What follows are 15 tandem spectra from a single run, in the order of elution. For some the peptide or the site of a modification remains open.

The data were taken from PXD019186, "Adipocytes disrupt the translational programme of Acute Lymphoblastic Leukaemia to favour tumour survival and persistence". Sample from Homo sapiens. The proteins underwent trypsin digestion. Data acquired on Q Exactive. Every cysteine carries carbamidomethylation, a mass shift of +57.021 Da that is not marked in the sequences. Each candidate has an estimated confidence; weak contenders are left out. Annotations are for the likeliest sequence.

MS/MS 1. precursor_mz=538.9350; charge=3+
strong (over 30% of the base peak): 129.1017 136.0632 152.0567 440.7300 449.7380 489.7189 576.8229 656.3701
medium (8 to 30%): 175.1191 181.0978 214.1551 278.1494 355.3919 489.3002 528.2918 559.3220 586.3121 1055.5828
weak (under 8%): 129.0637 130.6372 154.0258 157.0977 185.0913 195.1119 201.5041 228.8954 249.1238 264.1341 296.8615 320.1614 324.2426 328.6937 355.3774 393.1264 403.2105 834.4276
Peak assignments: 157.0977: a2+; 175.1191: y1+; 185.0913: b2+; 328.6937: y6++; 528.2918: y10++; 559.3220: y5+; 576.8229: y11++; 656.3701: y6+; 1055.5828: y10+
Possible peptides: {"SPT(ph)PPPSSKPSSIPR": "70%", "S(ph)PTPPPSSKPSSIPR": "20%"}
Protein match: Transcription factor SPT20 homolog (SUPT20H, Q8NEM7)

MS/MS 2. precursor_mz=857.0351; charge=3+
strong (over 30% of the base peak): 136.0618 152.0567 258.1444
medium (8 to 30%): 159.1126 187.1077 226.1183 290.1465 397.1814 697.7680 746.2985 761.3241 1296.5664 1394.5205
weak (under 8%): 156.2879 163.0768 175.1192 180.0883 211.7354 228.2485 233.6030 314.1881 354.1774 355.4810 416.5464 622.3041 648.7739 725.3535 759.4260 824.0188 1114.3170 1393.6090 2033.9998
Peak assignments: 159.1126: a2+; 175.1192: y1+; 187.1077: b2+; 226.1183: int(APG); 258.1444: b3+; 290.1465: y2+; 354.1774: int(QPQ); 397.1814: int(PGNQ); 648.7739: y11-H3PO4++; 697.7680: y11++; 725.3535: b8+; 746.2985: y6+; 761.3241: y13-H3PO4++; 1394.5205: y11+
Possible peptides: {"SVAAPGNQPQPQPQQQS(ph)PEDDDR": "90%"}
Modifications: phosphorylation on S17; Matched intensity: 48%; Protein match: Basic leucine zipper transcriptional factor ATF-like 3 (BATF3, Q9NR55); Order not fixed by the main ion series: S1-V2, A4-Q8, P9-Q12, P13-S17, P18-D21

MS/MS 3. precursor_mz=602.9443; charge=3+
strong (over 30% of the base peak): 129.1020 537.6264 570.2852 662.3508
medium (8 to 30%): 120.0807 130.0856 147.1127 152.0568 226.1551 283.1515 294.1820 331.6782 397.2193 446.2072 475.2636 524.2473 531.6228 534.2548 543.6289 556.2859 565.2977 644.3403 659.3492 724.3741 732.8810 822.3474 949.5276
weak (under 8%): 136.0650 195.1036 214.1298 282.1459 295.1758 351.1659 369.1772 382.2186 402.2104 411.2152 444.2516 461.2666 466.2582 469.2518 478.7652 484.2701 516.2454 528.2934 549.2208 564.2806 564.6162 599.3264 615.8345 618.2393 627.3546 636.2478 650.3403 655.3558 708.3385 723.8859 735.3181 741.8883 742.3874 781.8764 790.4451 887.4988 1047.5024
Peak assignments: 120.0807: immonium F; 129.1020: y1-H2O+; 130.0856: y1-NH3+; 147.1127: y1+; 214.1298: b2+; 226.1551: int(PK); 282.1459: int(PPS); 283.1515: y5++; 294.1820: y2+; 331.6782: y6++; 369.1772: int(PPSS); 382.2186: b4-H3PO4+; 444.2516: y8++; 469.2518: b5-H3PO4+; 478.7652: y9-H3PO4++; 516.2454: int(PPSSF); 524.2473: b10-H3PO4++; 528.2934: y10-H3PO4++; 549.2208: b5-H2O+; 556.2859: b6-H3PO4+; 565.2977: y5+; 570.2852: precursor-H3PO4+++; 636.2478: b6-H2O+; 644.3403: y6-H2O+; 655.3558: b7-H3PO4+; 662.3508: y6+; 708.3385: b14-H3PO4++; 735.3181: b7-H2O+; 781.8764: b15-H3PO4++; 790.4451: y7+; 822.3474: b8-H3PO4+; 887.4988: y8+; 1047.5024: b10-H3PO4+
Possible peptides: {"RGS(ph)VSSVS(ph)PKPPSSFK": "90%", "RGSVS(ph)SVS(ph)PKPPSSFK": "5%"}
Modifications: phosphorylation on S3 and phosphorylation on S8; Matched intensity: 55%; Protein match: Denticleless protein homolog (DTL, Q9NZJ0); Order not fixed by the main ion series: R1-G2, S3-S8, P12-S14

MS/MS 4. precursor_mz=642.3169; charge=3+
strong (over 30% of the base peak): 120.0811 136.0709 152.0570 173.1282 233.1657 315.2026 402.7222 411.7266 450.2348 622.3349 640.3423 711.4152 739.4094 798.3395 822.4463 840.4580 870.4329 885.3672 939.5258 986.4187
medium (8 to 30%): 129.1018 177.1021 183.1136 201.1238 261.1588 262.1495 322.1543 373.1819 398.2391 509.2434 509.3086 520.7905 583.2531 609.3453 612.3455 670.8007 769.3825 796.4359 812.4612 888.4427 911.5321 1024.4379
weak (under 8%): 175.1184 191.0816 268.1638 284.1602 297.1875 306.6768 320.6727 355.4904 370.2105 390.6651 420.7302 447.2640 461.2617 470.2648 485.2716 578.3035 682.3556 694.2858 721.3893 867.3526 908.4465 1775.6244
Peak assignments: 129.1018: y1-H2O+; 201.1238: y2-NH3+; 268.1638: int(PGL); 315.2026: y3+; 320.6727: b6++; 370.2105: b7++; 373.1819: b3+; 390.6651: y7-H2O++; 398.2391: y4-H3PO4+; 411.7266: b8-H2O++; 420.7302: b8++; 461.2617: b9-H2O++; 470.2648: b9++; 485.2716: y5-H3PO4+; 509.2434: b5-H2O+; 520.7905: b10++; 583.2531: y5+; 612.3455: a6+; 622.3349: b6-H2O+; 640.3423: b6+; 694.2858: y6-NH3+; 711.4152: a7+; 739.4094: b7+; 798.3395: y7+; 812.4612: a8+; 822.4463: b8-H2O+; 840.4580: b8+; 867.3526: y8-H2O+; 885.3672: y8+; 888.4427: y9-H3PO4+; 911.5321: a9+; 939.5258: b9+; 986.4187: y9+
Possible peptides: {"ESRPGLVTVTSSQST(ph)PAK": "85%", "ESRPGLVTVTSSQS(ph)TPAK": "10%"}
Modifications: phosphorylation on T15; Matched intensity: 62%; Protein match: Denticleless protein homolog (DTL, Q9NZJ0); Order not fixed by the main ion series: E1-R3, P4-L6, S12-Q13, S14-T15, P16-K18

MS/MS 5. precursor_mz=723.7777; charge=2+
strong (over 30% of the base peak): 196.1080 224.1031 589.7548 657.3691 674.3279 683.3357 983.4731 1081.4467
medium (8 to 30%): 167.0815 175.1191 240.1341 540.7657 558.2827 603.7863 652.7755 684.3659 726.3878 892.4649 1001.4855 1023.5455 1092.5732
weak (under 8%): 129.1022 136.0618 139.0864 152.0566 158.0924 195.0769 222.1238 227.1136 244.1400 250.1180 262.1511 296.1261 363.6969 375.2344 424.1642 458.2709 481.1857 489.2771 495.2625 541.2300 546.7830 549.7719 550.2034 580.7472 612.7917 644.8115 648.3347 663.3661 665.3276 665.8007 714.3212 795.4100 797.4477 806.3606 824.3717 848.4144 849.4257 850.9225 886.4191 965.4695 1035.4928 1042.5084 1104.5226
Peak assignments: 158.0924: y1-NH3+; 175.1191: y1+; 244.1400: y2-H2O+; 262.1511: y2+; 363.6969: y7-H3PO4++; 375.2344: y3+; 489.2771: y4+; 540.7657: y10-H3PO4++; 541.2300: y9++; 580.7472: y10-H2O++; 589.7548: y10++; 657.3691: y6+; 726.3878: y7-H3PO4+; 806.3606: y7-H2O+; 824.3717: y7+; 886.4191: y8-H3PO4+; 983.4731: y9-H3PO4+; 1081.4467: y9+
Possible peptides: {"TS(ph)PPCS(ph)PANLSR": "80%", "T(ph)SPPCS(ph)PANLSR": "20%"}
Protein match: Choline-phosphate cytidylyltransferase A (PCYT1A, P49585)

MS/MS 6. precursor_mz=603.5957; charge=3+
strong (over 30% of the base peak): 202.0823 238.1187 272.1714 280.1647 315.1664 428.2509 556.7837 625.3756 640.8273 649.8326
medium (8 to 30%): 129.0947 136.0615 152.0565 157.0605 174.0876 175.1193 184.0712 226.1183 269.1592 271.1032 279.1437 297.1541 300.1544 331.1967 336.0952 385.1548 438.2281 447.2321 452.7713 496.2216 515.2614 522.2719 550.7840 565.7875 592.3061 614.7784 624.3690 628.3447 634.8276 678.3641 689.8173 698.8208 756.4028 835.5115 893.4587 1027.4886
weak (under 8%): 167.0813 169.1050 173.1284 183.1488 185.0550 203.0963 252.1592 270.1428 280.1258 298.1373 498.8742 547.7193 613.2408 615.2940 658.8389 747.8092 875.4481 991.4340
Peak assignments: 174.0876: a2+; 175.1193: y1+; 184.0712: b2-H2O+; 185.0550: b2-NH3+; 202.0823: b2+; 272.1714: y2+; 297.1541: b3-H2O+; 298.1373: b3-NH3+; 315.1664: b3+; 336.0952: int(PAS(ph)); 447.2321: y8-H3PO4++; 496.2216: y8++; 498.8742: y13+++; 515.2614: y5-H3PO4+; 613.2408: y5+; 614.7784: y11-H3PO4++; 628.3447: y6-H3PO4+; 698.8208: y13-H3PO4++; 747.8092: y13++; 756.4028: y7-H3PO4+; 893.4587: y8-H3PO4+; 991.4340: y8+
Possible peptides: {"NSLPAS(ph)PAHQLSSS(ph)PR": "70%", "NSLPAS(ph)PAHQLS(ph)SSPR": "15%", "NSLPAS(ph)PAHQLSS(ph)SPR": "10%"}
Protein match: Histone-lysine N-methyltransferase, H3 lysine-79 specific (DOT1L, Q8TEK3)

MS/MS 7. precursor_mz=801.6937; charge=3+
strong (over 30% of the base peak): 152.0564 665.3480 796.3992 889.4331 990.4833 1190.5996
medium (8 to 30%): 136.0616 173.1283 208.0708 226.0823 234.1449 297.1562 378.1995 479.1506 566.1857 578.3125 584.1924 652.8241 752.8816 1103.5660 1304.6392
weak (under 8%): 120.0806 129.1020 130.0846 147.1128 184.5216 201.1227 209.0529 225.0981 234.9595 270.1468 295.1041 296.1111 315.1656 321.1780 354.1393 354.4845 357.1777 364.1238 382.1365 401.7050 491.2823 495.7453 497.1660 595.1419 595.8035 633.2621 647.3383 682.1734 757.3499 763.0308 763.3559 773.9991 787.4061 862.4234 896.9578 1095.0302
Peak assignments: 129.1020: y1-H2O+; 130.0846: y1-NH3+; 147.1128: y1+; 173.1283: int(SI-CO); 201.1227: int(SI); 225.0981: b2-H2O+; 226.0823: b2-NH3+; 234.1449: y2+; 297.1562: int(SLN-H2O); 315.1656: int(SLN); 321.1780: y3+; 378.1995: y4+; 401.7050: y8++; 491.2823: y5+; 495.7453: y10++; 578.3125: y6+; 595.1419: b5-NH3+; 595.8035: y12++; 647.3383: y7-H2O+; 652.8241: y13++; 665.3480: y7+; 682.1734: b6-NH3+; 752.8816: y15++; 796.3992: y16++; 889.4331: y9+; 990.4833: y10+; 1103.5660: y11+; 1190.5996: y12+; 1304.6392: y13+
Possible peptides: {"QNSS(ph)DSISSLNSITSHSSIGSSK": "50%", "QNS(ph)SDSISSLNSITSHSSIGSSK": "45%"}
Protein match: Neuron navigator 1 (NAV1, Q8NEY1)

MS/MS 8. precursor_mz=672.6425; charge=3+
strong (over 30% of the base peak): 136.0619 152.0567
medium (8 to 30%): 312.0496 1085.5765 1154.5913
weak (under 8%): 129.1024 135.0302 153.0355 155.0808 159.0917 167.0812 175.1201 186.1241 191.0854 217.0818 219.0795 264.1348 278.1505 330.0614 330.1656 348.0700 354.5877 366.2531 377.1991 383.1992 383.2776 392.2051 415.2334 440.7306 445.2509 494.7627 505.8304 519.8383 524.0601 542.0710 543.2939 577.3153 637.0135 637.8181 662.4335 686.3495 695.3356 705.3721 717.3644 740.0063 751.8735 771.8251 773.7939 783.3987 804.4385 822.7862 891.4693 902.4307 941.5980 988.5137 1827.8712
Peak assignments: 175.1201: y1+; 191.0854: a2+; 219.0795: b2+; 377.1991: y3+; 494.7627: y9++; 543.2939: y10++; 577.3153: y5+; 705.3721: y6+; 804.4385: y7+; 891.4693: y8+; 988.5137: y9+; 1085.5765: y10+; 1154.5913: y11-H3PO4+
Possible peptides: {"MSMTGAGKS(ph)PPSVQSLAMR": "95%", "MSMT(ph)GAGKSPPSVQSLAMR": "5%"}
Modifications: phosphorylation on S9; Matched intensity: 18%; Protein match: Histone-lysine N-methyltransferase EHMT2 (EHMT2, Q96KQ7); Order not fixed by the main ion series: M1-S2, M3-S9, S15-L16, A17-M18

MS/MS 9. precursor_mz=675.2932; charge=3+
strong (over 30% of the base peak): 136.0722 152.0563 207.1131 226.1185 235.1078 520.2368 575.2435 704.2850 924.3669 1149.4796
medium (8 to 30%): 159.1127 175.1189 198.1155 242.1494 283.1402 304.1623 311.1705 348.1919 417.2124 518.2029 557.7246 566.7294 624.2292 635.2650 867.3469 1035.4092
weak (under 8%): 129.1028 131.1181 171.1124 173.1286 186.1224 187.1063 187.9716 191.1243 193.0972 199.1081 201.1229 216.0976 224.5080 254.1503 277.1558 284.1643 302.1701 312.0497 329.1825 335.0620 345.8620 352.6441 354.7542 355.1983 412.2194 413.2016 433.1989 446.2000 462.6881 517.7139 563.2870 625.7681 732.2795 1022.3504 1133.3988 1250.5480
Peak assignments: 171.1124: int(TP-CO); 173.1286: int(SI-CO); 175.1189: y1+; 199.1081: int(TP); 201.1229: int(SI); 207.1131: a2+; 216.0976: int(QS); 226.1185: int(PQ); 235.1078: b2+; 242.1494: int(LQ); 277.1558: int(YL); 283.1402: int(PQG); 302.1701: int(SIT); 304.1623: y2+; 311.1705: int(LQS-H2O); 329.1825: int(LQS); 348.1919: b3+; 352.6441: y6-H3PO4++; 433.1989: y3+; 462.6881: y8-H3PO4++; 520.2368: y4+; 563.2870: b5+; 575.2435: y10-H3PO4++; 624.2292: y10++; 625.7681: y11-H3PO4++; 635.2650: y5+; 704.2850: y6-H3PO4+; 867.3469: y7-H3PO4+; 924.3669: y8-H3PO4+; 1022.3504: y8+; 1149.4796: y10-H3PO4+
Possible peptides: {"AYLQSITPQGYS(ph)DSEER": "99%"}
Modifications: phosphorylation on S12; Matched intensity: 64%; Protein match: Zinc finger E-box-binding homeobox 2 (ZEB2, O60315); Order not fixed by the main ion series: A1-Y2, Q4-S5, I6-T7, P8-Q9, G10-S12

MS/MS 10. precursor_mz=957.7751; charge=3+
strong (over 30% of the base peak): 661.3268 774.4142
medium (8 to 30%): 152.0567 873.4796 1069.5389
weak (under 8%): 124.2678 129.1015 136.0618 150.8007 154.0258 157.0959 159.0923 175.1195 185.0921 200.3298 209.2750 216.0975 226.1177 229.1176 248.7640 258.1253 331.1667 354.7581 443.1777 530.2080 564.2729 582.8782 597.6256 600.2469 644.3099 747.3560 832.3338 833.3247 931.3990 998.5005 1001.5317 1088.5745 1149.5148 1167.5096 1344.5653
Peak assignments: 157.0959: int(PS-CO); 175.1195: y1+; 185.0921: int(PS); 216.0975: int(SQ); 331.1667: y6++; 443.1777: int(PSEE); 530.2080: int(PSEES); 564.2729: y5+; 644.3099: y6-NH3+; 661.3268: y6+; 774.4142: y7+; 873.4796: y8+; 998.5005: b11-H3PO4+; 1001.5317: y9+; 1069.5389: b12-H3PO4+; 1088.5745: y10+; 1149.5148: b12-H2O+; 1167.5096: b12+
Possible peptides: {"ITTLS(ph)PMGSGAAPSEESSSQVLPSSSQR": "65%", "ITT(ph)LSPMGSGAAPSEESSSQVLPSSSQR": "10%", "IT(ph)TLSPMGSGAAPSEESSSQVLPSSSQR": "10%", "ITTLSPMGS(ph)GAAPSEESSSQVLPSSSQR": "5%"}
Protein match: KAT8 regulatory NSL complex subunit 3 (KANSL3, Q9P2N6)

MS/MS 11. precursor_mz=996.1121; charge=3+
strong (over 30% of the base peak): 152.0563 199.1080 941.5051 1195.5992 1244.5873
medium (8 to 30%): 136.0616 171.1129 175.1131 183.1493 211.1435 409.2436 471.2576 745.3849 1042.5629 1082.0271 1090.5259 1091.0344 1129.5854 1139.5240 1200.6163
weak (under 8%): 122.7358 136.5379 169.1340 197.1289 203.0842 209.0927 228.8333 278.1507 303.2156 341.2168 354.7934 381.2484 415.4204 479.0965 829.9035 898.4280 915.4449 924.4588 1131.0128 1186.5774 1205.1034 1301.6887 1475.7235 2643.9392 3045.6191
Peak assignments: 169.1340: int(PV-CO); 171.1129: int(VA); 183.1493: int(PI-CO); 197.1289: int(PV); 199.1080: int(PT); 203.0842: b2+; 211.1435: int(PI); 409.2436: int(PTPI); 471.2576: y8++; 745.3849: y6+; 941.5051: y8+; 1042.5629: y9+; 1129.5854: y10+; 1139.5240: y21-H3PO4++; 1200.6163: y11+; 1244.5873: y23-H3PO4++; 1301.6887: y12+; 1475.7235: y14+
Possible peptides: {"MAPTPIPTRS(ph)PS(ph)DSSTASTPVAEQIER": "40%", "MAPTPIPT(ph)RS(ph)PSDSSTASTPVAEQIER": "30%", "MAPTPIPT(ph)RSPS(ph)DSSTASTPVAEQIER": "5%", "MAPTPIPTRS(ph)PSDS(ph)STASTPVAEQIER": "5%", "another sequence or form": "20%"}

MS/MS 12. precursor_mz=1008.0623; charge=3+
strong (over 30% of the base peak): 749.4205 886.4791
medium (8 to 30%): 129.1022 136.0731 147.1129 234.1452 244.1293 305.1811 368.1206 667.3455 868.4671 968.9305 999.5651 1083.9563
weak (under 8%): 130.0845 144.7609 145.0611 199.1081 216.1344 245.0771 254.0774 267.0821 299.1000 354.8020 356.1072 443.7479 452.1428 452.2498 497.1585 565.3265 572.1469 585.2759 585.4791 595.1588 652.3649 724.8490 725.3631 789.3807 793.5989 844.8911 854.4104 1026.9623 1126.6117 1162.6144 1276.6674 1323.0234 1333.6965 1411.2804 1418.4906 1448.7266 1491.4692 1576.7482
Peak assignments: 129.1022: y1-H2O+; 130.0845: y1-NH3+; 136.0731: immonium Y; 145.0611: b2+; 147.1129: y1+; 216.1344: a3+; 234.1452: y2+; 244.1293: b3+; 245.0771: int(ED); 305.1811: y3+; 443.7479: y8++; 452.2498: y4+; 565.3265: y5+; 652.3649: y6+; 667.3455: y12++; 749.4205: y7+; 789.3807: y14++; 844.8911: y15-H2O++; 868.4671: y8-H2O+; 886.4791: y8+; 968.9305: y17++; 999.5651: y9+; 1083.9563: y19++; 1162.6144: y10+; 1276.6674: y11+; 1333.6965: y12+; 1448.7266: y13+
Possible peptides: {"SGVSS(ph)DNEDDDDEEDGNYLHPSLFASK": "60%", "SGVS(ph)SDNEDDDDEEDGNYLHPSLFASK": "40%"}
Protein match: Splicing factor, suppressor of white-apricot homolog (SFSWAP, Q12872)

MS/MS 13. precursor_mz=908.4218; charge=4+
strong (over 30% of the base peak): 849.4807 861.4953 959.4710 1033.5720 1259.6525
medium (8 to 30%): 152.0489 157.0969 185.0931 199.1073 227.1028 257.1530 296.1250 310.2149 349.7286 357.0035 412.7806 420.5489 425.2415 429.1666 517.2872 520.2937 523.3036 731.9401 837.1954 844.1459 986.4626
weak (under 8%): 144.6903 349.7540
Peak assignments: 157.0969: int(PS-CO); 185.0931: int(PS); 199.1073: int(TP); 227.1028: int(PE); 425.2415: y7++; 517.2872: y9++; 523.3036: b5-H3PO4+; 849.4807: y7+; 861.4953: b8-H3PO4+; 959.4710: b8+; 1033.5720: y9+; 1259.6525: y11+
Possible peptides: {"SRIPS(ph)PLQPEMQGTPDDEPSEPEPSPSTLIYR": "50%", "S(ph)RIPSPLQPEMQGTPDDEPSEPEPSPSTLIYR": "10%", "another sequence or form": "40%"}

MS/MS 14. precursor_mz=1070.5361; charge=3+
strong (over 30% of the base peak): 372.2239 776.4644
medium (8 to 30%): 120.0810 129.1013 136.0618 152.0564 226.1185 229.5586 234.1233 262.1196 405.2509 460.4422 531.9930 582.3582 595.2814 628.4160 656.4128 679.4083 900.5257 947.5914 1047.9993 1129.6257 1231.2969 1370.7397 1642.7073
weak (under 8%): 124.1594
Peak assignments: 120.0810: immonium F; 129.1013: y1-H2O+; 226.1185: int(PQ); 372.2239: y3+; 405.2509: int(PPPL); 582.3582: y5+; 595.2814: int(PSGPQQ); 628.4160: a6+; 656.4128: b6+; 679.4083: y6+; 776.4644: y7+; 900.5257: b8+; 1129.6257: y10+; 1370.7397: y13+
Possible peptides: {"KLFAPVPFPSGSTEDVS(ph)PSGPQQPPPLPQK": "60%", "KLFAPVPFPS(ph)GSTEDVSPSGPQQPPPLPQK": "10%", "KLFAPVPFPSGS(ph)TEDVSPSGPQQPPPLPQK": "10%", "KLFAPVPFPSGST(ph)EDVSPSGPQQPPPLPQK": "5%"}
Protein match: Inactive tyrosine-protein kinase PRAG1 (PRAG1, Q86YV5)

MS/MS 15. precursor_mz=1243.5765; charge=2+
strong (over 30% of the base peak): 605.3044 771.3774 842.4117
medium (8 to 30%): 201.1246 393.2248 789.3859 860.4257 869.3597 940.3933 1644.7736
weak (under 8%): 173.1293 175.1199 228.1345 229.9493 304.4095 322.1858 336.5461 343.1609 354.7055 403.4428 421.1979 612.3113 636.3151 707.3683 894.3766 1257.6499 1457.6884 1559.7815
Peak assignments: 173.1293: a2+; 175.1199: y1+; 201.1246: b2+; 228.1345: int(VQ); 322.1858: y2+; 343.1609: int(VQD); 393.2248: y3+; 605.3044: y5+; 771.3774: y7-H3PO4+; 842.4117: y8-H3PO4+; 869.3597: y7+; 940.3933: y8+; 1457.6884: y14-H3PO4+
Possible peptides: {"SLVQDSLSTNSSDLVAPS(ph)PDAFR": "90%"}
Modifications: phosphorylation on S18; Matched intensity: 69%; Protein match: TP53-binding protein 1 (TP53BP1, Q12888); Order not fixed by the main ion series: S1-L2, V3-V15, P17-S18, P19-D20